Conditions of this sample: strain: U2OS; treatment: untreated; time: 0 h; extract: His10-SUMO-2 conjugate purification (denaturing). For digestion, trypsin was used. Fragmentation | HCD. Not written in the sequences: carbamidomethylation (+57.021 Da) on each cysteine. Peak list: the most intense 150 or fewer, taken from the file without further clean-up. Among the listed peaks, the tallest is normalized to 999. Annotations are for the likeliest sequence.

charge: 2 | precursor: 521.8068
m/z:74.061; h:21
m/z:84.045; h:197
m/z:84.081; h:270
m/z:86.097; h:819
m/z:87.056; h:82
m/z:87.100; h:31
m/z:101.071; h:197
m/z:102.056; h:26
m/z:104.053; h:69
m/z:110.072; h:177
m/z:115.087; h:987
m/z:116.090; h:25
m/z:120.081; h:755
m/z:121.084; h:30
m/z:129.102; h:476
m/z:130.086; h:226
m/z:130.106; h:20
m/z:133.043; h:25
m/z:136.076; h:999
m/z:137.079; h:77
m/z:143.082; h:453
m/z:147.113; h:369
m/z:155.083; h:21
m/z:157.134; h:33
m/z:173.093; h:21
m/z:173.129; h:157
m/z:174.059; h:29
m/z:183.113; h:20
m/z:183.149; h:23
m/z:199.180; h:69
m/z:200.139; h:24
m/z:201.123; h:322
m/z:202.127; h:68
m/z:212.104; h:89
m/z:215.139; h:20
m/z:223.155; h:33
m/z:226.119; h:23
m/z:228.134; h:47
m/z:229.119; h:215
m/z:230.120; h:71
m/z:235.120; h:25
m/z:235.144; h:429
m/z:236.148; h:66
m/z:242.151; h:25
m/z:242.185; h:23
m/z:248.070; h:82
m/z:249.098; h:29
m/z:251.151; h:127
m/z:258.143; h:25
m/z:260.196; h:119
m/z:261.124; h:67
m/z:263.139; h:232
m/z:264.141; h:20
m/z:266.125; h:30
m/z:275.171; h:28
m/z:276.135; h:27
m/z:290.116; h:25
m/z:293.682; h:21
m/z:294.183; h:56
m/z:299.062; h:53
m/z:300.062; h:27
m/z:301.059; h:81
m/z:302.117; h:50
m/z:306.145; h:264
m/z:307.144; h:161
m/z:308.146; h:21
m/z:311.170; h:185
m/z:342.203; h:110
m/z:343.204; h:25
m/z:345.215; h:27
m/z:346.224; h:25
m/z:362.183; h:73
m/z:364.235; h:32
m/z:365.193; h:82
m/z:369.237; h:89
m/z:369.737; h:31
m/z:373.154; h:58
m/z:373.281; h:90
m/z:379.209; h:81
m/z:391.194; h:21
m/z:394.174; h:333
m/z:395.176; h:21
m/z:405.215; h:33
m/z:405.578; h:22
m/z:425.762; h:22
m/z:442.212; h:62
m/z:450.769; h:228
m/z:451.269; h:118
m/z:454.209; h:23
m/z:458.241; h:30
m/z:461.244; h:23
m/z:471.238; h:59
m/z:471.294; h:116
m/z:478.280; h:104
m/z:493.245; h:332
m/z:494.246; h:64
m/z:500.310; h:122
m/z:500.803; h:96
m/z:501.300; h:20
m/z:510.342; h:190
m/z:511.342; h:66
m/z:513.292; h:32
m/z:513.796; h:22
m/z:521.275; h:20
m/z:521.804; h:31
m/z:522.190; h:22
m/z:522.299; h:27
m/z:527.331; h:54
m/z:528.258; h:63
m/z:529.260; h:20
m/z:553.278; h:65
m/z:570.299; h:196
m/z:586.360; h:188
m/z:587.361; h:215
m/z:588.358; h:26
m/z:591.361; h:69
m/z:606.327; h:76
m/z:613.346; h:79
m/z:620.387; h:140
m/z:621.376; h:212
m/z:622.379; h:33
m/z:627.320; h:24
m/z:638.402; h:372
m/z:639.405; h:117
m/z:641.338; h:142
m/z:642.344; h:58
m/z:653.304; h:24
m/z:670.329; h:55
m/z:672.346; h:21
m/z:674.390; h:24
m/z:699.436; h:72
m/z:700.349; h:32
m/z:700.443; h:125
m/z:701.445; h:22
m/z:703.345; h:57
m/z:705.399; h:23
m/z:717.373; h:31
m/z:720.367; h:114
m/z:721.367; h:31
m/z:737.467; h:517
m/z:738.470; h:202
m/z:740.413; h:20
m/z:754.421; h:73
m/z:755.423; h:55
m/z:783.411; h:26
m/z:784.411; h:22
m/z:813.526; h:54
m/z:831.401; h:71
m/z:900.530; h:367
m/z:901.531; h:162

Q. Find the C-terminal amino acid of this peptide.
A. The residue is lysine (K).

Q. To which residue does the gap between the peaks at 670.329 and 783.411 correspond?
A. Taking the difference yields 113.082, in agreement with leucine or isoleucine (L/I), residue mass 113.084.

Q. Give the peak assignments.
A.
  147.113 y1
  260.196 y2
  373.281 y3
  510.342 y4
  638.402 y5
  737.467 y6
  369.237 y6^2+
  900.530 y7
  450.769 y7^2+
  143.082 b1
  306.145 b2
  405.215 b3
  670.329 b5
  783.411 b6
  129.102 y1-18
  130.086 y1-17
  242.185 y2-18
  621.376 y5-17
  653.304 b5-17
  115.087 a1
  755.423 a6
  513.292 precursor-17^2+
  521.804 precursor^2+
  200.139 int(VQ-28)
  223.155 int(HL-28)
  228.134 int(VQ)
  235.144 int(YV-28)
  251.151 int(HL)
  263.139 int(YV)
  266.125 int(QH)
  364.235 int(HLL)
  365.193 int(VQH)
  379.209 int(QHL)
  478.280 int(VQHL)
  528.258 int(YVQH)
  84.045 immonium Q-17
  84.081 immonium K-17
  86.097 immonium L/I
  101.071 immonium Q
  110.072 immonium H
  136.076 immonium Y
  87.100 immonium L/I 13C
  116.090 a1 13C
  130.106 y1-18 13C
  137.079 immonium Y 13C
  236.148 int(YV-28) 13C
  264.141 int(YV) 13C
  369.737 y6^2+ 13C
  451.269 y7^2+ 13C
  511.342 y4 13C
  513.796 precursor-17^2+ 13C
  529.260 int(YVQH) 13C
  622.379 y5-17 13C
  639.405 y5 13C
  738.470 y6 13C
  784.411 b6 13C
  901.531 y7 13C

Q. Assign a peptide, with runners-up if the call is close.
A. (carb)-VYVQHLLK
Confidence: confident, 99%

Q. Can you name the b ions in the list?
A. b1, b2, b3, b5 and b6.

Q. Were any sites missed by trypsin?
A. Zero.

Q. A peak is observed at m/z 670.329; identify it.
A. The annotation at m/z 670.329 is b5, which stands for the first 5 residues (VYVQH), charge 1+.

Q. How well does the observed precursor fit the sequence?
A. Using the theoretical m/z of 521.8058, one obtains an error of +1.9 ppm.